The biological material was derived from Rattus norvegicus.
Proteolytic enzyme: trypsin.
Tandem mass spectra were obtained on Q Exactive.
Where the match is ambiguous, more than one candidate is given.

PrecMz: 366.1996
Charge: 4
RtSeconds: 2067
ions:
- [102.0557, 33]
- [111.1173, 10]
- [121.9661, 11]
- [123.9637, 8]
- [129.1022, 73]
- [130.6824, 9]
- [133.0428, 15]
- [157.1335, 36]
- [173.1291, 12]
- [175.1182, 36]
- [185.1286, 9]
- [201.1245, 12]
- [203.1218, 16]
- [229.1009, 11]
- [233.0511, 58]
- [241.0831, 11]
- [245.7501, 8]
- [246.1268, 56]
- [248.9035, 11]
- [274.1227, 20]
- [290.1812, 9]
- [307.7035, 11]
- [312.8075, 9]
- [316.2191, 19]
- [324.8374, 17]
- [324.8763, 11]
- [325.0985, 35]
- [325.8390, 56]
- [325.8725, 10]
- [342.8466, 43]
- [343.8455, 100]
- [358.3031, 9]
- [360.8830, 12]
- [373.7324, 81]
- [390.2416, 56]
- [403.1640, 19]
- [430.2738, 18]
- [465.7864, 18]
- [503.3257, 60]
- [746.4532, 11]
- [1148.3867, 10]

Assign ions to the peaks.
  175.1182 y1
  390.2416 y3
  503.3257 y4
  316.2191 y5++
  746.4532 y6
  373.7324 y6++
  430.2738 y7++
  465.7864 y8++
  274.1227 b2
  403.1640 b3
  307.7035 y5-NH3++
  133.0428 a1
  246.1268 a2
  102.0557 imm(E)

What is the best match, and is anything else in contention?
C[+57.0215]IEEAIDKLSKR, probability 99%